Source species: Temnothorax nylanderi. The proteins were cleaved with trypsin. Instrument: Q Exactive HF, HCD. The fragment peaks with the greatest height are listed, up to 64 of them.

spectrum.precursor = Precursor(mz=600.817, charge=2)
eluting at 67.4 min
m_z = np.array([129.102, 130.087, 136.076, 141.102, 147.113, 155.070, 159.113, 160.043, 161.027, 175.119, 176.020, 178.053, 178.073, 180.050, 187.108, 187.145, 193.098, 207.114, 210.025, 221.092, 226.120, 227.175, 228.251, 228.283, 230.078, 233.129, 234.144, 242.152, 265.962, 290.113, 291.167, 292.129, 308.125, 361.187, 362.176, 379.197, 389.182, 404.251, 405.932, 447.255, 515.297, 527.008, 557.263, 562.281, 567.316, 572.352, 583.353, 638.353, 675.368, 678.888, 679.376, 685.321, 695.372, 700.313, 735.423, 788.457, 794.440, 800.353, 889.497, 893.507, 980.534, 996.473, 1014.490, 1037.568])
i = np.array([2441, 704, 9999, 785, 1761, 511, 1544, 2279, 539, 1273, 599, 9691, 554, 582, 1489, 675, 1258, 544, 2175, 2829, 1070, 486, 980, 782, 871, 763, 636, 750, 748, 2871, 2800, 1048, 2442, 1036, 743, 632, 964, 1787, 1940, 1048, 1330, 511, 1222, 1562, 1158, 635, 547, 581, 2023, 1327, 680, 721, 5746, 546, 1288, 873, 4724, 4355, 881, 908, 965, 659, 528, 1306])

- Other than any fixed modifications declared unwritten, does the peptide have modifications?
  No modifications to list.

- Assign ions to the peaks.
  129.102 -> y1-H2O, 130.087 -> y1-NH3, 136.076 -> Imm-Y, 147.113 -> y1, 159.113 -> int. SV-CO, 187.108 -> int. SV, 193.098 -> a2, 221.092 -> b2, 234.144 -> y2, 290.113 -> b3-H2O, 291.167 -> y3, 292.129 -> int. GAY, 308.125 -> b3, 389.182 -> b4-H2O, 404.251 -> y4, 447.255 -> y9++, 567.316 -> y5, 638.353 -> y6, 695.372 -> y7, 794.440 -> y8, 893.507 -> y9, 980.534 -> y10, 1037.568 -> y11

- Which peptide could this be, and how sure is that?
  YGSVVGAYLGSK
Est. probability: 99%